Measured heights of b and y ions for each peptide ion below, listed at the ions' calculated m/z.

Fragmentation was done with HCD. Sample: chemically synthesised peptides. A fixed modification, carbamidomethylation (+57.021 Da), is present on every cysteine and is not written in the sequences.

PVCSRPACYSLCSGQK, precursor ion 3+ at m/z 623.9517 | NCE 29
147.113	75	y1
197.128	133	b2
275.171	34	y2
300.650	12	b5++
332.193	23	y3
357.159	31	b3
419.225	39	y4
464.710	29	b8++
471.721	11	y8++
546.242	24	b9++
579.255	53	y5
589.758	25	b10++
600.292	18	b5
635.781	11	y11++
646.300	19	b11++
692.340	35	y6
713.832	21	y12++
757.348	134	y13++
768.382	12	b7
779.372	67	y7
798.342	9	b14++
837.363	999	y14++
886.897	374	y15++
928.413	15	b8
942.435	43	y8
1091.476	8	b9
1178.508	8	b10
1270.555	17	y11
1291.592	16	b11

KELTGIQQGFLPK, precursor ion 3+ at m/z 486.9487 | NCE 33
147.113	229	y1
244.166	999	y2
258.145	88	b2
357.250	228	y3
371.229	84	b3
385.724	28	b7++
409.232	28	y7++
472.277	63	b4
478.264	75	b9++
494.285	34	y9++
504.318	53	y4
529.298	779	b5
561.340	384	y5
642.382	433	b6
689.398	370	y6
770.441	83	b7
817.457	83	y7

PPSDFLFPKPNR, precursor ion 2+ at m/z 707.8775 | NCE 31
175.119	138	y1
195.113	79	b2
282.145	72	b3
379.719	25	y6++
386.215	224	y3
397.172	414	b4
436.261	9	y7++
509.795	67	y8++
514.310	40	y4
544.240	153	b5
567.309	36	y9++
610.825	87	y10++
611.362	886	y5
657.324	184	b6
659.351	999	y11++
758.431	495	y6
804.393	169	b7
871.515	218	y7
1018.583	283	y8
1029.540	43	b9
1133.610	84	y9
1220.642	200	y10
1240.636	34	b11
1317.695	245	y11

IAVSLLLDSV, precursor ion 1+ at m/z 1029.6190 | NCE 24
185.128	7	b2
205.118	5	y2
284.197	14	b3
320.145	11	y3
371.229	83	b4
433.229	26	y4
484.313	482	b5
546.313	168	y5
597.397	999	b6
659.397	87	y6
710.481	533	b7
746.429	113	y7
825.508	617	b8
845.498	67	y8
912.540	382	b9
916.535	10	y9

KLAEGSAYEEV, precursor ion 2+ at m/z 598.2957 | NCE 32
118.086	628	y1
242.186	30	b2
247.129	115	y2
313.223	76	b3
329.182	14	b7++
376.171	19	y3
442.266	132	b4
475.235	15	b9++
499.287	45	b5
586.320	139	b6
657.357	825	b7
820.420	805	b8
949.463	999	b9
1078.505	411	b10

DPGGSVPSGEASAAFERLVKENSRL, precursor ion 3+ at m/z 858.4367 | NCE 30
132.102	4	y1
213.087	28	b2
270.108	30	b3
327.130	55	b4
375.235	3	y3
414.162	92	b5
489.278	9	y4
513.230	123	b6
618.321	3	y5
731.412	6	y12++
766.931	4	y13++
810.447	12	y14++
845.965	29	y15++
910.487	8	y16++
938.997	32	y17++
982.513	50	y18++
1031.040	999	y19++
1080.574	71	y20++
1114.669	4	y9
1124.090	54	y21++
1152.601	45	y22++
1181.111	60	y23++

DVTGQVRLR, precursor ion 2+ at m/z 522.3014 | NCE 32
175.119	204	y1
215.103	193	b2
272.190	7	y4++
288.203	49	y2
316.150	48	b3
336.219	11	y5++
364.730	59	y6++
373.172	9	b4
415.254	224	y7++
444.304	19	y3
464.788	999	y8++
501.230	11	b5
543.373	27	y4
600.299	8	b6
671.431	13	y5
728.453	68	y6
756.400	62	b7
829.500	100	y7
869.484	53	b8

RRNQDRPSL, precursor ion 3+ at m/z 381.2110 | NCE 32
132.102	219	y1
157.108	125	b2++
214.130	118	b3++
219.134	86	y2
278.159	79	b4++
313.210	70	b2
316.187	147	y3
335.673	999	b5++
413.723	72	b6++
427.252	104	b3
462.250	104	b7++
472.288	250	y4
493.262	67	y8++
505.766	24	b8++
555.311	35	b4
587.315	167	y5
670.338	94	b5
715.373	88	y6
829.416	81	y7

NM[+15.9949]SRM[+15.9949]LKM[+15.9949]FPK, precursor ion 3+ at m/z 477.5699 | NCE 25
147.113	160	y1
244.166	235	y2
253.113	32	b4++
262.086	300	b2
326.631	68	b5++
333.686	22	y5++
349.118	11	b3
383.173	26	b6++
390.228	41	y6++
391.234	48	y3
463.746	34	y7++
505.219	31	b4
520.738	51	b8++
538.269	166	y4
541.796	61	y8++
585.312	999	y9++
594.272	376	b9++
642.799	87	b10++
652.254	25	b5
658.830	254	y10++
666.364	63	y5
765.338	45	b6
779.448	20	y6
893.433	28	b7
926.484	23	y7